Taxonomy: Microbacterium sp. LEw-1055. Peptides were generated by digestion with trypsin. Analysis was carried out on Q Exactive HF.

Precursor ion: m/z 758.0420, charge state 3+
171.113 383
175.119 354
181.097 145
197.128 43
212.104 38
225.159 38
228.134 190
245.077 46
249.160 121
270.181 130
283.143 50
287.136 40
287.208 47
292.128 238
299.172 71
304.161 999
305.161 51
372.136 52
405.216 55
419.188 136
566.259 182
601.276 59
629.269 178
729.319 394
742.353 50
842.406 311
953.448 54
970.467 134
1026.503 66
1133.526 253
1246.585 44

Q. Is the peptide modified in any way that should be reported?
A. Yes. Mods: carbamidomethylation on C8.

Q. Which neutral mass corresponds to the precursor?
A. 2271.104 Da, found by subtracting 1.00728 from the m/z and multiplying the difference by 3.

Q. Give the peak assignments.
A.
175.12 → y1
304.16 → y2
419.19 → y3
566.26 → y4
729.32 → y5
842.41 → y6
970.47 → y7
1133.53 → y8
171.11 → b2
270.18 → b3
1026.50 → b11
287.14 → y2-NH3
212.10 → int. PGG
228.13 → int. VQ
245.08 → int. DE
292.13 → int. YQ
299.17 → int. AVQ
372.14 → int. PGGC[Carbamidomethyl]
405.22 → int. IYQ

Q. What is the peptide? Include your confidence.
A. {"VAVQPGGC[Carbamidomethyl]SGLIYQLYFDER": "99%"}

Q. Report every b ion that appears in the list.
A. b2, b3 and b11.

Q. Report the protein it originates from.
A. Core domain-containing protein (MTE01_07680, A0A4Y3QJJ0, Microbacterium testaceum), residues 43 to 62 (not unique: other genes encoding it, 3).